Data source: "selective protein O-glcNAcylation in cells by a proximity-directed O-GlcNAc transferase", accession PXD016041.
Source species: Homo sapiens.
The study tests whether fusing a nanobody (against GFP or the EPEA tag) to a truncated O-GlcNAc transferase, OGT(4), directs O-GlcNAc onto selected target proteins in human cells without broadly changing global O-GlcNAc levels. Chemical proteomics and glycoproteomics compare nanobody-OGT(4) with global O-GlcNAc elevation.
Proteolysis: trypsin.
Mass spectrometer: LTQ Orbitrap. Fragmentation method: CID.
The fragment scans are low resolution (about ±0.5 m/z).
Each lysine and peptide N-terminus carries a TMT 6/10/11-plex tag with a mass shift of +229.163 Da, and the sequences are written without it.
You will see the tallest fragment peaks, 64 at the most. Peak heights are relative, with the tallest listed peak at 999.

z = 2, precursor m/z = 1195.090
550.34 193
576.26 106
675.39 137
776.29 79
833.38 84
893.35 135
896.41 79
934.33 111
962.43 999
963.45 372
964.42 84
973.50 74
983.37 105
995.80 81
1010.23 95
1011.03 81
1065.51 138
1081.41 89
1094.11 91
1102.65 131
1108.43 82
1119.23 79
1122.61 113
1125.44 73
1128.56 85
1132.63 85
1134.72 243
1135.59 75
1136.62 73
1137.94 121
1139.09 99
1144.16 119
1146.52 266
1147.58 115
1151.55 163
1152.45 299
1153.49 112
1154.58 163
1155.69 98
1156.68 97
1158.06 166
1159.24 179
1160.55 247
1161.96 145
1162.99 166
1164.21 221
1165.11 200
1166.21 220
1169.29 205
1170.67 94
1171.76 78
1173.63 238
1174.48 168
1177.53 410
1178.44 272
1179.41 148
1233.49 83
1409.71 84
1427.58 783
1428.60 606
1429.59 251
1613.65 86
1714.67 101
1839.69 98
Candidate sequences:
  SSATVTGEPPSYSSGSDSSK, 0.99
Modified residues: only the fixed ones; Chemical formula: C94[13C]8H163N23[15N]2O40; Theoretical neutral mass: 2388.1698 Da; Organism: Homo sapiens; Measured neutral mass: 2388.165 Da
Matched peaks: {"b8": 962.43, "y12": 1427.58, "y12 13C": 1428.60, "b8 13C": 963.45, "y9": 1146.52, "y3": 550.34, "b5": 675.39, "y9 13C": 1147.58, "a8": 934.33, "b4": 576.26, "y8": 983.37, "y15": 1714.67, "b17": 1839.69, "y14": 1613.65, "y9-H2O or a10": 1128.56, "y12-H2O": 1409.71, "b7": 833.38, "y10": 1233.49, "y7": 896.41, "b6": 776.29}